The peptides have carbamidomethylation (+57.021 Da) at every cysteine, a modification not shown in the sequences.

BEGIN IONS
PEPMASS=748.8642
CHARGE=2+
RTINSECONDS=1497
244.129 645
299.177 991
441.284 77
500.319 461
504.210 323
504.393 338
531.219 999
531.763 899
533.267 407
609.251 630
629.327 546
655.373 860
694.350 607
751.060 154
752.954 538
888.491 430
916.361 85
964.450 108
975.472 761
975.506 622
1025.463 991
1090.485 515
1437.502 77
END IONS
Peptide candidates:
#1 DKYDSLELTQER - 90%
Mods: none; Elemental formula: C63H101N17O25; Theoretical neutral mass: 1495.7155 Da; Explained intensity: 27%; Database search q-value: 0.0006; From protein: Mitochondrial import inner membrane translocase subunit Tim21 (CHLRE_09g405550v5, A0A2K3DF96); Order not fixed by the main ion series: D1-K2, Y3-D4, L6-L8, T9-R12
Fragment annotation: 244.129 is b2 | 504.210 is b4-18 | 533.267 is y4 | 609.251 is b5 | 629.327 is y5-17 | 964.450 is b8 | 975.506 is y8

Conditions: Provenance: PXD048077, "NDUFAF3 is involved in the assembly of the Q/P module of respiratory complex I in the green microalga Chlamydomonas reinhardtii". Taxon: Chlamydomonas reinhardtii. Sample conditions: material: purified mitochondria; extract: immunoprecipitation eluate. enzyme=trypsin. Recorded on Q Exactive.